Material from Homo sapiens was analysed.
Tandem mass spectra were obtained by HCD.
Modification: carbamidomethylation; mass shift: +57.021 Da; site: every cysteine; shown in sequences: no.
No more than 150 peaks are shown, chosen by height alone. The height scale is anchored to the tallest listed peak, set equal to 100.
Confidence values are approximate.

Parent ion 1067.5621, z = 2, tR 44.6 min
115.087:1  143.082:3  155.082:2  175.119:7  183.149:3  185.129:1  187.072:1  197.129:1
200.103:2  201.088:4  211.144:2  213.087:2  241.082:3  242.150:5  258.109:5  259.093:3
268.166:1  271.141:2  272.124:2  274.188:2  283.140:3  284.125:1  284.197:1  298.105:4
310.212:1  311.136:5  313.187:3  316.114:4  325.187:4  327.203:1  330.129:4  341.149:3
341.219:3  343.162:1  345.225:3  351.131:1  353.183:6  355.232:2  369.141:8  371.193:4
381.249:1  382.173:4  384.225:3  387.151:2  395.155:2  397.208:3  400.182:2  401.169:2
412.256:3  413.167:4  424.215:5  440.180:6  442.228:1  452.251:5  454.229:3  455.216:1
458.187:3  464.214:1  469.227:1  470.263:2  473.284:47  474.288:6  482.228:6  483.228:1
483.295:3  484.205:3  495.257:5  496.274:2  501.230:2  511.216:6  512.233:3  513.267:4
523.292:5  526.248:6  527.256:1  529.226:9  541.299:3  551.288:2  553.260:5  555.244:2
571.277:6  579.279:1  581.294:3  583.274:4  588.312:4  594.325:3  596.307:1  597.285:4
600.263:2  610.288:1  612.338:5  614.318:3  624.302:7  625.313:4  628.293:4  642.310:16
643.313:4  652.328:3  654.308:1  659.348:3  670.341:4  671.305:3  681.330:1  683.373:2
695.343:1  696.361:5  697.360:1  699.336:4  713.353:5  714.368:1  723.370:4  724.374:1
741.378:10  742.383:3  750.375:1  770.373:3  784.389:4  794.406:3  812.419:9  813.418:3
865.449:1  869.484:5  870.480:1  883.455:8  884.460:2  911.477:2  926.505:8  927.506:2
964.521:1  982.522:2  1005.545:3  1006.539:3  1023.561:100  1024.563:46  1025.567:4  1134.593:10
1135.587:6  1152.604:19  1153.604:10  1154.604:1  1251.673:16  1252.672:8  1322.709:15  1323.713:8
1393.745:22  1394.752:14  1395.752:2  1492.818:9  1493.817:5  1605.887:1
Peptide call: AAEEGALVAAVEPGPLADGAAVR [0.99]
Mods: none | Monoisotopic mass: 2133.1066 Da | Intensity explained: 73% | Taxon: Homo sapiens | Measured neutral mass: 2133.110 Da
Fragment assignments: 175.119: y1+; 274.188: y2+; 345.225: y3+; 473.284: y5+; 588.312: y6+; 659.348: y7+; 869.484: y9+; 926.505: y10+; 1023.561: y11+; 1152.604: y12+; 1251.673: y13+; 1322.709: y14+; 1393.745: y15+; 1492.818: y16+; 1605.887: y17+; 143.082: b2+; 272.124: b3+; 401.169: b4+; 458.187: b5+; 529.226: b6+; 642.310: b7+; 741.378: b8+; 812.419: b9+; 883.455: b10+; 982.522: b11+; 1005.545: y11-H2O+; 1134.593: y12-H2O+; 440.180: b5-H2O+; 511.216: b6-H2O+; 624.302: b7-H2O+; 723.370: b8-H2O+; 794.406: b9-H2O+; 865.449: b10-H2O+; 115.087: a2+; 501.230: a6+; 614.318: a7+; 155.082: internal PG; 183.149: internal PL-CO; 185.129: internal AL; 187.072: internal EG; 200.103: internal GAA; 201.088: internal AE; 211.144: internal PL; 241.082: internal EE-H2O; 242.150: internal GAL; 258.109: internal EGA; 259.093: internal EE; 268.166: internal GPL; 284.125: internal EPG; 284.197: internal ALV; 298.105: internal EEG-H2O; 316.114: internal EEG; 330.129: internal AEE; 341.219: internal GALV; 355.232: internal ALVA; 371.193: internal EGAL; 387.151: internal AEEG; 397.208: internal AVEP; 454.229: internal PLADG; 551.288: internal PGPLAD; 474.288: y5+ isotope; 643.313: b7+ isotope; 724.374: b8-H2O+ isotope; 742.383: b8+ isotope; 813.418: b9+ isotope; 884.460: b10+ isotope; 927.506: y10+ isotope; 1006.539: y11-H2O+ isotope; 1024.563: y11+ isotope; 1025.567: y11+ 2nd isotope; 1135.587: y12-H2O+ isotope; 1153.604: y12+ isotope; 1154.604: y12+ 2nd isotope; 1252.672: y13+ isotope; 1323.713: y14+ isotope; 1394.752: y15+ isotope; 1395.752: y15+ 2nd isotope; 1493.817: y16+ isotope